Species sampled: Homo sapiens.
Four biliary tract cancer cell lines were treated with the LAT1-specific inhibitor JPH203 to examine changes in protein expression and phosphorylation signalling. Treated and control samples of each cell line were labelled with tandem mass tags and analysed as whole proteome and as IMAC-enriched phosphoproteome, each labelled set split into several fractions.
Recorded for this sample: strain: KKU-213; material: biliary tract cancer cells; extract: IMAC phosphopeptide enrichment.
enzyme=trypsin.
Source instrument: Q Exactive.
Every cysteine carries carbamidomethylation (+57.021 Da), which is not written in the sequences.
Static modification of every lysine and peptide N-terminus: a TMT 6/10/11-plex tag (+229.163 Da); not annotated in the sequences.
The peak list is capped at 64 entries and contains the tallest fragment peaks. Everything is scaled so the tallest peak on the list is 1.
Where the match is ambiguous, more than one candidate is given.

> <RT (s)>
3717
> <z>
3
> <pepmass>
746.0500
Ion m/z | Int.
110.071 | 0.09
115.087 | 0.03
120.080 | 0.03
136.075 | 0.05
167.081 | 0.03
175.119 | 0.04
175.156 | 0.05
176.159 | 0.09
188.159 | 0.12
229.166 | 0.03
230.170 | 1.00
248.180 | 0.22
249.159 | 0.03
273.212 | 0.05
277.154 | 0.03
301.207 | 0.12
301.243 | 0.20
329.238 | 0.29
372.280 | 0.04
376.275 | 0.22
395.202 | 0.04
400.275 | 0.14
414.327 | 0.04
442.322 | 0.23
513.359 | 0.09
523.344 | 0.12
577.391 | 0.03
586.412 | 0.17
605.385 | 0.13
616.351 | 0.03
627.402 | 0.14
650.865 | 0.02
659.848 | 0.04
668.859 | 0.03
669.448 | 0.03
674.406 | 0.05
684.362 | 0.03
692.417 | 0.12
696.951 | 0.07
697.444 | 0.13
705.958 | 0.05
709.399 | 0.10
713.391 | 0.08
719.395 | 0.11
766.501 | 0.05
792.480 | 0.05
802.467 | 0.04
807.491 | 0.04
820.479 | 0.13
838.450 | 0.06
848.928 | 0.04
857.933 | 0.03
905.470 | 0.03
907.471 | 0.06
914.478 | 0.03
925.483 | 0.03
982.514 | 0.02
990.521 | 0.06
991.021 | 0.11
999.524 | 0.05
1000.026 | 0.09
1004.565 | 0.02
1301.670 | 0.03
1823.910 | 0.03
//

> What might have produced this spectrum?
VIYSQPSARS[Phospho]EGEFK
ID confidence: 85%
Competing matches: VIYSQPS[Phospho]ARSEGEFK [10%]
The doubt is over which residue is modified.

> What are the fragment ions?
376.275 is y1; 523.344 is y2; 838.450 is y5; 329.238 is b1; 442.322 is b2; 605.385 is b3; 692.417 is b4; 820.479 is b5; 1004.565 is b7; 616.351 is b9(2+); 907.471 is y6-98; 659.848 is y10-98(2+); 848.928 is y13-98(2+); 905.470 is y14-98(2+); 674.406 is b4-18; 802.467 is b5-18; 650.865 is b10-98(2+); 301.243 is a1; 414.327 is a2; 577.391 is a3; 792.480 is a5; 713.391 is precursor-98(3+); 120.080 is immonium F; 136.075 is immonium Y; 230.170 is whole tag

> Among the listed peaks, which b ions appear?
b1, b2, b3, b4, b5, b7 and b9.

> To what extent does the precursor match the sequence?
m/z calculated: 746.0520. Resulting error: -2.7 ppm.

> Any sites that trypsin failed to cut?
The sequence shows 1: after R9.